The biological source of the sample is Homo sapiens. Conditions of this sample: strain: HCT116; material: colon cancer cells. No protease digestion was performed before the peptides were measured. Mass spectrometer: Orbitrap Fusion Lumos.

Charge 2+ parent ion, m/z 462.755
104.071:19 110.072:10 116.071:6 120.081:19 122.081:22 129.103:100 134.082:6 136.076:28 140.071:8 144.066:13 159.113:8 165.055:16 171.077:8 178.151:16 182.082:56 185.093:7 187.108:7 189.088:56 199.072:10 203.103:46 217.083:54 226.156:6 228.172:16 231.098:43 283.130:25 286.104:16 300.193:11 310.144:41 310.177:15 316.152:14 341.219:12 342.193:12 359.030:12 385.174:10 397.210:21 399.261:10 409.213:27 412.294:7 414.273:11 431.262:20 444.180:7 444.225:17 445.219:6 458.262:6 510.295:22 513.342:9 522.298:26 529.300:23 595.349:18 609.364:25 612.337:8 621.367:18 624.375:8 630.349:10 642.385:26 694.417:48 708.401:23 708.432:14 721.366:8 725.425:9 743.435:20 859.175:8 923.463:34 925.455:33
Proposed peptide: TEVKAITY
Conf.: 99%
PTMs: none; Molecular formula: C42H69N9O14; Calculated mass: 923.4964 Da; Backbone bonds with an ion: 6 of 7; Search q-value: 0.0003; Protein's organism: Homo sapiens
Fragment ions:
* 182.08 = y_1 +Y
* 283.13 = y_2 +T
* 595.35 = y_5 +KAI
* 694.42 = y_6 +V
* 231.10 = b_2 +TE
* 458.26 = b_4 +VK
* 529.30 = b_5 +A
* 642.39 = b_6 +I
* 743.44 = b_7 +T
* 624.38 = b_6-H2O
* 725.43 = b_7-H2O
* 203.10 = a_2
* 412.29 = internal VKAI
* 414.27 = internal KAIT
* 136.08 = Y immonium